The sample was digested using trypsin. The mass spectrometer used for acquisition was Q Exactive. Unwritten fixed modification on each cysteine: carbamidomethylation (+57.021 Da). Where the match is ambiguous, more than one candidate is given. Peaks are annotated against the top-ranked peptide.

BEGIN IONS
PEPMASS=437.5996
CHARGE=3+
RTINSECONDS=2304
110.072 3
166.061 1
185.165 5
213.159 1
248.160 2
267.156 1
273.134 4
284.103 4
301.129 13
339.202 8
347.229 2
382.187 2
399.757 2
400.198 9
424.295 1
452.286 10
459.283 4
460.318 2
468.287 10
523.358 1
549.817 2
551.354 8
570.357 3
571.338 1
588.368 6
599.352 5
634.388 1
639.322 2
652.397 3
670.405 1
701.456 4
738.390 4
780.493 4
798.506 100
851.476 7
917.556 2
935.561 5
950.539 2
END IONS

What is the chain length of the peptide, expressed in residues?
The peptide is 11 residues long.

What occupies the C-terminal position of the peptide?
K, that is, lysine.

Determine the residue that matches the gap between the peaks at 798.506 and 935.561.
The gap amounts to 137.055; the matching residue is histidine (H) at residue mass 137.059.

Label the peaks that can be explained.
y2 +TK at 248.16, y3 +V at 347.23, y5 +QI at 588.37, y6 +I at 701.46, y7 +P at 798.51, y7++ at 399.76, y8 +H at 935.56, y8++ at 468.29, y9++ +Y at 549.82, y10++ +V at 599.35, b2 +IV at 213.16, b7 at 851.48, y5-H2O at 570.36, y7-H2O at 780.49, y8-H2O at 917.56, y8-H2O++ at 459.28, a2 at 185.17, internal YH-CO at 273.13, internal YH at 301.13, internal PIQ at 339.20, internal VYH at 400.20, internal PIQI at 452.29, internal PIQIV at 551.35, internal PIQIVT at 652.40, immonium H at 110.07

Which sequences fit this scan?
IVYHPIQIVTK
Confidence in the match: 99%

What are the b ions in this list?
b2 and b7.

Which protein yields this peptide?
Thioredoxin-like fold domain-containing protein (CMN_00570, A0AAI8ZGI9), residues 134 to 144.